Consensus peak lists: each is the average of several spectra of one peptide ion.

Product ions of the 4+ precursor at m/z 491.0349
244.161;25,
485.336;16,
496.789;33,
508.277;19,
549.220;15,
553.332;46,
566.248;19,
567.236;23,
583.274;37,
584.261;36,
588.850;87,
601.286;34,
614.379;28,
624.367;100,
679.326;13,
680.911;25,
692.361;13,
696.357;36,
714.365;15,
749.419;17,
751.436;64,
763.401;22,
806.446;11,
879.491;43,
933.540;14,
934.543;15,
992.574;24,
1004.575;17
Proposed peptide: LNNTGTLAALLQHELKPK (almost certain, 99%)
Molecular formula: C87H149N25O26 | Monoisotopic mass: 1960.1106 Da | Explained intensity: 79% | Backbone bonds with an ion: 10 of 17
Matched peaks: y2 = 244.161 | y4 = 485.336 | y5 = 614.379 | y6 = 751.436 | y7 = 879.491 | y8 = 992.574 | y8++ = 496.789 | y9++ = 553.332 | y10++ = 588.850 | y11++ = 624.367 | y12++ = 680.911 | b6 = 601.286 | b7 = 714.365 | b6-H2O = 583.274 | b6-NH3 = 584.261 | b7-H2O = 696.357 | int HELK = 508.277

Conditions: Species of origin: Zea mays. Method used for fragmentation: CID.